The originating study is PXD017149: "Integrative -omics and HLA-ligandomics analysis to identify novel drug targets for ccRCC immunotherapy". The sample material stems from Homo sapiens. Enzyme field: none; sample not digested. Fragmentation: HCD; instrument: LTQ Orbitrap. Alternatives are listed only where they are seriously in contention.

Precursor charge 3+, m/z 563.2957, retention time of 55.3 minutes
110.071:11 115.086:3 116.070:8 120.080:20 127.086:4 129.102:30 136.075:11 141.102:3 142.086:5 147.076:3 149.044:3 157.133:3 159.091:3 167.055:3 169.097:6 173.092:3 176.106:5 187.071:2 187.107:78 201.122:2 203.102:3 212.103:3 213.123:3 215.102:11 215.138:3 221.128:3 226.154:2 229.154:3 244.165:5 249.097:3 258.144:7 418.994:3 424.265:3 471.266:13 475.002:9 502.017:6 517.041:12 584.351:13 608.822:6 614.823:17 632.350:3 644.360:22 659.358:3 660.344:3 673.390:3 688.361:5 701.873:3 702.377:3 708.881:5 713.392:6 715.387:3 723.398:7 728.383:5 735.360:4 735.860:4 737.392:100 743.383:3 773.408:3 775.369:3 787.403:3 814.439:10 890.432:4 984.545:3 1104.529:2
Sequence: DVGEFRAVTELGRPAA
Confidence: very high, 99%
Theoretical neutral mass: 1686.8689 Da; Share of listed intensity explained: 58%; Source protein: HLA class II histocompatibility antigen, DP beta 1 chain (HLA-DPB1, P04440); Position in protein: 70-85; Protein's organism: Homo sapiens; Residues whose order the peaks leave open: D1-V2, F5-R6, G12-R13, P14-A16
Annotation: y14++ (737.392); a2 (187.107); y12++ (644.360); F immonium (120.080); y6 (584.351); y5 (471.266); b2 (215.102); y8 (814.439); y3 (258.144); y7 (713.392); internal PA (169.097); y14-H2O++ (728.383); y13++ (708.881); internal PA-CO (141.102); y10 (984.545); b7 (775.369); internal LGRP (424.265); internal GE (187.071); b10 (1104.529); internal VT (201.122)